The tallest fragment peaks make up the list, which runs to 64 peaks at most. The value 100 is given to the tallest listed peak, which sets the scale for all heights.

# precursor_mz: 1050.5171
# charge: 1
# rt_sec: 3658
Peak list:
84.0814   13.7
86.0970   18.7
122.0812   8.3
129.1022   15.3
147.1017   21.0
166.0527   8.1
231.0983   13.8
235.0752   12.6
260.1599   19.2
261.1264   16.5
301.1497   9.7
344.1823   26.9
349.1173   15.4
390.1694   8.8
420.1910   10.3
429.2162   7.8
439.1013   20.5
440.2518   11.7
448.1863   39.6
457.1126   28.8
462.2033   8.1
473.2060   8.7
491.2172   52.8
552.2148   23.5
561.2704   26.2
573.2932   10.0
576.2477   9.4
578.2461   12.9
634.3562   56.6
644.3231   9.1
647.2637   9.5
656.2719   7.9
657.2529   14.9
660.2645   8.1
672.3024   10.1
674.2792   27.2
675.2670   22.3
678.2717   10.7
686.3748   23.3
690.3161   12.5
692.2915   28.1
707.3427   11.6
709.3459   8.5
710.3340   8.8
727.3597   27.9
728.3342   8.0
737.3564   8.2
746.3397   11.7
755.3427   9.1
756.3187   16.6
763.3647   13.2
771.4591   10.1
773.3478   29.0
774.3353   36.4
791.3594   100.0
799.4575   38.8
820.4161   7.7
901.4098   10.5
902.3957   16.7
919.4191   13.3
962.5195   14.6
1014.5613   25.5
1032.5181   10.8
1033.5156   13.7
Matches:
- TEIM(ox)SNVQL [99%]
Modifications: oxidation on M4
Monoisotopic mass: 1049.5063 Da
Precursor error: +3.3 ppm
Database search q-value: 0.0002
Protein: 26S proteasome non-ATPase regulatory subunit 2 (PSMD2, Q13200)
Taxon: Homo sapiens
Annotated peaks: 86.0970 imm(L/I), 231.0983 b(2), 235.0752 int M(ox)S, 260.1599 y(2), 261.1264 int IM(ox), 301.1497 int SNV, 344.1823 b(3), 349.1173 int M(ox)SN, 390.1694 int EIM(ox), 448.1863 int M(ox)SNV, 462.2033 int IM(ox)SN, 473.2060 b(4)-H2O, 491.2172 b(4), 578.2461 b(5), 674.2792 b(6)-H2O, 675.2670 b(6)-NH3, 690.3161 y(6)-NH3, 692.2915 b(6), 707.3427 y(6), 727.3597 b(7)-CH4SO, 763.3647 a(7), 773.3478 b(7)-H2O, 774.3353 b(7)-NH3, 791.3594 b(7), 820.4161 y(7), 901.4098 b(8)-H2O, 902.3957 b(8)-NH3, 919.4191 b(8)

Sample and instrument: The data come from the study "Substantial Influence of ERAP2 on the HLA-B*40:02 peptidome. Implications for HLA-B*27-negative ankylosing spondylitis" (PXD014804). Organism of origin: Homo sapiens. Sample conditions: strain: HMy2.C1R transfected with HLA-B*40:02; material: B lymphoblastoid cells; extract: HLA class I-bound peptides (W6/32 immunoaffinity, acid elution). Was there a digestion step? No, the peptides were measured without protease treatment. Instrument: Q Exactive (fragmentation by HCD).